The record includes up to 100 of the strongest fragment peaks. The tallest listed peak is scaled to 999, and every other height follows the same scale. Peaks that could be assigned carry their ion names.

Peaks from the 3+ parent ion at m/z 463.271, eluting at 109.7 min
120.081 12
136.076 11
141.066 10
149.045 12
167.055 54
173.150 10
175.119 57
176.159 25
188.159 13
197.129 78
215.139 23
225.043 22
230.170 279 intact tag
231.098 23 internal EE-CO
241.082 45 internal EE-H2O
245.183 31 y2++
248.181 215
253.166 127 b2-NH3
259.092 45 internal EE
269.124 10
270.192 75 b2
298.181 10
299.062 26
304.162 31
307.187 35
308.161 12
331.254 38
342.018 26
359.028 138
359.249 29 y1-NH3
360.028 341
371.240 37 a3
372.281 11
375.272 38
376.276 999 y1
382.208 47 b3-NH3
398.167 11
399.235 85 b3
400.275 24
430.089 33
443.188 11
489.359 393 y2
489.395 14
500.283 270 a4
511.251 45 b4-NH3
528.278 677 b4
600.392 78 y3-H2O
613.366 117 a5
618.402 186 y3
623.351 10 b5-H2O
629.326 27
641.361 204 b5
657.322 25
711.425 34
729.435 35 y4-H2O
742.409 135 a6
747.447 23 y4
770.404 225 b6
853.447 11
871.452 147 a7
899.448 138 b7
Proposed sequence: LREEIEELK[TMT6plex]
Conf.: 99%
Modified residues: a TMT 6/10/11-plex tag on K9; Matched intensity: 76%; Bonds covered: 7 of 8; Species: Homo sapiens; Precursor neutral mass: 1386.791 Da; Order not fixed by the main ion series: L1-R2

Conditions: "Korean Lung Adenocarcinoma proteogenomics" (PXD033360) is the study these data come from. The sample was obtained from Homo sapiens. Recorded for this sample: material: lung tissue; clinical group: never-smoker lung adenocarcinoma without EGFR or ALK alteration; extract: tryptic peptides, high-pH reversed-phase fraction, global proteome; fraction: 8. Proteins were subjected to digestion with trypsin. The instrument was Q Exactive, and the fragmentation method was HCD.